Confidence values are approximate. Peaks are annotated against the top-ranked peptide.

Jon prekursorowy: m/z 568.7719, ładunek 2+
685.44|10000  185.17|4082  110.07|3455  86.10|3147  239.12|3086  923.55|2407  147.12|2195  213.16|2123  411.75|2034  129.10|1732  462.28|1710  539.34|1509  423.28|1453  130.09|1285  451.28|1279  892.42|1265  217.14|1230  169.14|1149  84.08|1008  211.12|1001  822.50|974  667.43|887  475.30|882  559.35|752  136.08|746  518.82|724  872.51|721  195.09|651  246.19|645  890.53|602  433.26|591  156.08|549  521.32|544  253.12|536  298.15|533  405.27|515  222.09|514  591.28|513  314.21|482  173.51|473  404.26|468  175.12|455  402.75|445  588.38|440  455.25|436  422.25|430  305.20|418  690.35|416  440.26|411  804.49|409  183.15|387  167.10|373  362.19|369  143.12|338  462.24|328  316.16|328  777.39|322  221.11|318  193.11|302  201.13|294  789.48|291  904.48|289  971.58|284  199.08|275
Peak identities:
* 147.12 = y1 +K
* 462.24 = y5
* 591.28 = y6 +E
* 690.35 = y7 +V
* 777.39 = y8 +S
* 892.42 = y9 +D
* 129.10 = y1-H2O
* 130.09 = y1-NH3
* 217.14 = a2
* 84.08 = imm. K-NH3
* 86.10 = imm. L/I
Call: LMDSVESNGGK
ID confidence: high
Modifications: none
Chemical formula: C45H77N13O19S
Explained intensity: 20%
Backbone bonds with an ion: 6 of 10
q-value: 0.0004
Taxon: Saccharomyces cerevisiae
Measured neutral mass: 1135.529 Da
Order not shown by the fragments: L1-M2, S7-G10
Probable second peptide in the scan: VITHPIAGTVK [z=2] - b2 213.16, y2 246.19, b3 314.21, y4 404.26, b4 451.28, y5 475.30, y6 588.38, y7 685.44, b8 789.48, y8 822.50, b9 890.53, y9 923.55

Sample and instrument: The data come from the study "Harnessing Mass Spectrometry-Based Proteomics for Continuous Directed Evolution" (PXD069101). Sampled organism(s): Saccharomyces cerevisiae. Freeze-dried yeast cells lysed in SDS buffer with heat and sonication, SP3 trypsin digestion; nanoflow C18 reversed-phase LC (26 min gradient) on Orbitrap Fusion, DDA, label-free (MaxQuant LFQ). Experimental condition: method: nano C18 LC, Orbitrap Fusion DDA, label-free. The protease here was trypsin. Precursor fragmentation: HCD.